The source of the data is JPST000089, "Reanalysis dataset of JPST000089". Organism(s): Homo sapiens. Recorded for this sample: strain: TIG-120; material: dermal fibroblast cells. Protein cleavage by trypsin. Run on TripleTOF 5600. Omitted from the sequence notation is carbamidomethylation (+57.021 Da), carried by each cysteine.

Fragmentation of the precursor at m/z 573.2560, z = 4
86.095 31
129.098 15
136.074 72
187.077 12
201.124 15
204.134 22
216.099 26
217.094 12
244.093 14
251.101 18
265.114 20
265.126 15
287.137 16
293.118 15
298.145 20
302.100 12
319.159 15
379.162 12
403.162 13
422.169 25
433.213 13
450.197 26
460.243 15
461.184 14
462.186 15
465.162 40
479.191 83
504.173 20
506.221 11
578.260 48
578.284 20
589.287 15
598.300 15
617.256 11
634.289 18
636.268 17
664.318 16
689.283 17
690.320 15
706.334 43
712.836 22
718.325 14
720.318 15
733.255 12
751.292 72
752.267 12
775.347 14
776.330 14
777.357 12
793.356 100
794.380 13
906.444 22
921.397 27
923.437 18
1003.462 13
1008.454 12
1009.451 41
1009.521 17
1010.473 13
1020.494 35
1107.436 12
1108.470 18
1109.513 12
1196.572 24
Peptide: TGGAYGEDLGADYNLSQVCDGK [99%]
Modifications: only the fixed ones; Formula: C95H144N26O38S; Precursor mass error: +4.1 ppm; Explained intensity: 53%; Backbone bonds with an ion: 13 of 21; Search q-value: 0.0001; Protein: Fatty acid synthase (FASN, P49327); Species: Homo sapiens
What each peak is:
  86.095 L/I immonium
  136.074 Y immonium
  201.124 internal-LS
  204.134 y2
  216.099 b3
  244.093 internal-GAD
  287.137 b4
  302.100 internal-GED
  319.159 y3
  450.197 b5
  461.184 y4-H2O
  465.162 internal-YGED
  479.191 y4
  578.260 y5
  636.268 b7
  689.283 y6-NH3
  751.292 b8
  775.347 y7-H2O
  776.330 y7-NH3
  793.356 y7
  906.444 y8
  921.397 b10
  1003.462 y9-NH3
  1020.494 y9